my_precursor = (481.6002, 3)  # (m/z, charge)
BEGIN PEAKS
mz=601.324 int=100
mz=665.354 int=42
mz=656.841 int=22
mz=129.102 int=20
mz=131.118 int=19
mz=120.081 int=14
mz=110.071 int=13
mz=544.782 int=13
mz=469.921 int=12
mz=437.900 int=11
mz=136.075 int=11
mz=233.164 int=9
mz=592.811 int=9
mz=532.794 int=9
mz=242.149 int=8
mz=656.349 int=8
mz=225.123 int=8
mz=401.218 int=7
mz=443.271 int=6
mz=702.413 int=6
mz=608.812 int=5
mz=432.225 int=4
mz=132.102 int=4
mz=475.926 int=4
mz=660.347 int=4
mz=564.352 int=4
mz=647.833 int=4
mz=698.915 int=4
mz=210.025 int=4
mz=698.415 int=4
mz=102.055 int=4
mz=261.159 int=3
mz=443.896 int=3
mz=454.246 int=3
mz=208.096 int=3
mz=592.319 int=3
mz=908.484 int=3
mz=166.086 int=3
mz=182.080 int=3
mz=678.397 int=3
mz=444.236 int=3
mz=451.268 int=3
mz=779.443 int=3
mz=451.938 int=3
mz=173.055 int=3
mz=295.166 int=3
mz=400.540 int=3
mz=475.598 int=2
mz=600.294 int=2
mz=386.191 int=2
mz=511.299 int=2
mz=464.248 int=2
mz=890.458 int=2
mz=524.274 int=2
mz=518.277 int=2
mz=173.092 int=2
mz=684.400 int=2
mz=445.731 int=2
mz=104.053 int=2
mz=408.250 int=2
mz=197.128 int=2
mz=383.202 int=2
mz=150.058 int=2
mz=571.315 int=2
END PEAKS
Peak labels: 132.10 [y1], 295.17 [y2], 451.27 [y3], 564.35 [y4], 678.40 [y5], 779.44 [y6], 908.48 [y7], 532.79 [y8²⁺], 601.32 [y9²⁺], 401.22 [y9³⁺], 665.35 [y10²⁺], 242.15 [b2], 383.20 [b6²⁺], 656.35 [b10²⁺], 890.46 [y7-H2O], 524.27 [y8-NH3²⁺], 592.32 [y9-H2O²⁺], 592.81 [y9-NH3²⁺], 656.84 [y10-NH3²⁺], 225.12 [b2-NH3], 518.28 [b4-NH3], 647.83 [b10-NH3²⁺], 475.60 [precursor-H2O³⁺], 475.93 [precursor-NH3³⁺], 102.06 [immonium E], 110.07 [immonium H], 136.08 [immonium Y]
Likeliest peptide: LQHRETNLRYL
Conf.: 0.99
Molecular formula: C63H103N21O18; Precursor error: -0.2 ppm; Share of listed intensity explained: 60%; Bond coverage: 10 of 10; Neutral mass: 1441.779 Da; Residues whose order the peaks leave open: none

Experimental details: organism=Homo sapiens. The enzyme used for digestion was chymotrypsin. Note that the data were acquired on Q Exactive Plus with HCD fragmentation.